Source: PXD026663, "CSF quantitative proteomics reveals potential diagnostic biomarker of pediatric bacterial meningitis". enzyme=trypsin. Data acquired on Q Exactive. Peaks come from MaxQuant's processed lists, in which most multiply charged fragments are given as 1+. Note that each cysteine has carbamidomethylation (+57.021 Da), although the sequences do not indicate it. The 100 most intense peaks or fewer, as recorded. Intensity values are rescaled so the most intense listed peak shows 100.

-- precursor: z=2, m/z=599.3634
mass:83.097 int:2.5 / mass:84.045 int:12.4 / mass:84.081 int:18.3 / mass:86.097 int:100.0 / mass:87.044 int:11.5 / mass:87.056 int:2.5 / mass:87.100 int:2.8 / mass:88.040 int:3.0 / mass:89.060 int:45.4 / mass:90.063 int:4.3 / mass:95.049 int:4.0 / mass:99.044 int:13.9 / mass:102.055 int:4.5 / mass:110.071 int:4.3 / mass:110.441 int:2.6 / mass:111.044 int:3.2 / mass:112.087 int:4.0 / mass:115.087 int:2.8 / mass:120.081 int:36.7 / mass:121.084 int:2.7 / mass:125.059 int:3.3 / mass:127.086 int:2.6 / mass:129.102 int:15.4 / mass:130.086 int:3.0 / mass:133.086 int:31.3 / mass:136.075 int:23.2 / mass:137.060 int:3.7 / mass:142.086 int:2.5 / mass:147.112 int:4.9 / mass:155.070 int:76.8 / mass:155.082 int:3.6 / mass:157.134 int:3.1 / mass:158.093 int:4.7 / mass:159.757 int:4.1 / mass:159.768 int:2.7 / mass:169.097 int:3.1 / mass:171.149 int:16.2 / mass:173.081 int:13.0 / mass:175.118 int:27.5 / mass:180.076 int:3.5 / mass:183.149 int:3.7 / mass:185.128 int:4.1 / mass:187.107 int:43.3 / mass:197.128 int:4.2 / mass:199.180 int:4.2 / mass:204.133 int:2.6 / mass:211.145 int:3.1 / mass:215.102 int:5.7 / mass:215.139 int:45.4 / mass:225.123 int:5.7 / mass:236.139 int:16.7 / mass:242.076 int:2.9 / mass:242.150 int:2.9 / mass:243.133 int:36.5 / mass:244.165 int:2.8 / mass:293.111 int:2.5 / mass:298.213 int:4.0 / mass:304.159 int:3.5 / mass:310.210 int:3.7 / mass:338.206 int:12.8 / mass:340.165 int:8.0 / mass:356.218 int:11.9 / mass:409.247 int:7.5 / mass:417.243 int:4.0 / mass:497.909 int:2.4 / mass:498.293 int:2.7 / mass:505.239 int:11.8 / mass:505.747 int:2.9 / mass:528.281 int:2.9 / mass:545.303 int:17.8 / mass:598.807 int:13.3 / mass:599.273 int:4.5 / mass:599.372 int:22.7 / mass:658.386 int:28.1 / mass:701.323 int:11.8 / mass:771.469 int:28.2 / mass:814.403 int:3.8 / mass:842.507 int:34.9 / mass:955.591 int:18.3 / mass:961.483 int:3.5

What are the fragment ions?
y1 +R (175.118); y2 +E (304.159); y3 +L (417.243); y4 +Q (545.303); y5 +I (658.386); y6 +L (771.469); y7 +A (842.507); y8 +L (955.591); b2 +EL (243.133); b3 +L (356.218); y1-NH3 (158.093); y4-NH3 (528.281); b2-H2O (225.123); b3-H2O (338.206); b4-H2O (409.247); a1 (102.055); a2 (215.139); int. LA-CO (157.134); int. LA (185.128); int. IQ (242.150); int. LLA (298.213); imm(E-H2O) (84.045); imm(L/I) (86.097); imm(R-NH3) (112.087); imm(L/I) M+1 (87.100)

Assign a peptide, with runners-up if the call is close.
* ELLALIQLER	0.99